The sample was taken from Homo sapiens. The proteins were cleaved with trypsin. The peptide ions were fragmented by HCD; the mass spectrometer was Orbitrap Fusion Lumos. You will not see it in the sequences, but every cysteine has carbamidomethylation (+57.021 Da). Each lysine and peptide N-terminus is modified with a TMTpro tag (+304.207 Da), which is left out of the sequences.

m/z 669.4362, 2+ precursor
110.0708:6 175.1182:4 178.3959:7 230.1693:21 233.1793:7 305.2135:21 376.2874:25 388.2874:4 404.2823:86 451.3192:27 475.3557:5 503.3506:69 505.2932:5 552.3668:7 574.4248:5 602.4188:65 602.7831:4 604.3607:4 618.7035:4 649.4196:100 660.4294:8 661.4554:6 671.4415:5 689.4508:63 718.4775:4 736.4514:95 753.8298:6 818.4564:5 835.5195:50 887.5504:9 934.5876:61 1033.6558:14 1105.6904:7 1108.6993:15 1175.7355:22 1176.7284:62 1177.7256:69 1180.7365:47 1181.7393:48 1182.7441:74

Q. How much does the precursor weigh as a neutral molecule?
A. That works out to 1336.858 Da: (m/z − 1.00728) × 2.

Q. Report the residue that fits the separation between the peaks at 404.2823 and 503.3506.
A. Gap of 99.0683 observed, consistent with residue mass 99.0684 for valine (V).

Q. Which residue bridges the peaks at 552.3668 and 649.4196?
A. Observed difference: 97.0528. Matching residue: proline (P). Residue mass: 97.0528.

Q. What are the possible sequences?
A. VVVSPTK
Estimated confidence: firm

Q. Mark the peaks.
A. 305.2135 is cleaved tag, 376.2874 is a(1), 404.2823 is b(1), 451.3192 is y(1), 475.3557 is a(2), 503.3506 is b(2), 552.3668 is y(2), 574.4248 is a(3), 602.4188 is b(3), 649.4196 is y(3), 660.4294 is prec-H2O 2+, 661.4554 is a(4), 671.4415 is b(4)-H2O, 689.4508 is b(4), 736.4514 is y(4), 835.5195 is y(5), 887.5504 is b(6), 934.5876 is y(6)